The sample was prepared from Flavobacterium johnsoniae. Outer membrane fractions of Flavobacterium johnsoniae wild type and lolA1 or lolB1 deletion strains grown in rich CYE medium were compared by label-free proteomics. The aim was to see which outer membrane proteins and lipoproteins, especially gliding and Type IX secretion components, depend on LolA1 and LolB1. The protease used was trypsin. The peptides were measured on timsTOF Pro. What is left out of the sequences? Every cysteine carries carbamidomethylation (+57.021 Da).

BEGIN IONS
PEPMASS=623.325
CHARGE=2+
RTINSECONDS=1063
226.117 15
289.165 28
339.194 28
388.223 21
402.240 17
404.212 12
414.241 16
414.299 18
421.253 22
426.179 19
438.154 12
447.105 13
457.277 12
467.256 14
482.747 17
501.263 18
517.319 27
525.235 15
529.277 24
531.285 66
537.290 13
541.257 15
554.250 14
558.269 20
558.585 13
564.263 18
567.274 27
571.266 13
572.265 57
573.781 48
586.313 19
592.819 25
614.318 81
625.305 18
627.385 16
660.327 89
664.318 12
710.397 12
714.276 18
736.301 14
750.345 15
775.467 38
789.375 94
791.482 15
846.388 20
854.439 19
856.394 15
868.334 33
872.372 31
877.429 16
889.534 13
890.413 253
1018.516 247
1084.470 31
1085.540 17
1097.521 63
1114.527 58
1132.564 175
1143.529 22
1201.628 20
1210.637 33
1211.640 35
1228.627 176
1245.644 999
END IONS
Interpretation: LNKTEEELNR, 0.99
Modified residues: none
Theoretical neutral mass: 1244.6361 Da
Share of listed intensity explained: 64%
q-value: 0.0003
Protein: Transcriptional regulator (BKM63_20335, A0A1J7CKX5)
Neutral mass: 1244.635 Da
Ions assigned:
- y2, 289.165
- y3, 402.240
- y4, 531.285
- y5, 660.327
- y6, 789.375
- y7, 890.413
- y8, 1018.516
- y9, 1132.564
- b4, 457.277
- b5, 586.313
- y9-18, 1114.527
- y9-17^2+, 558.269
- precursor-18^2+, 614.318
- precursor, 1245.644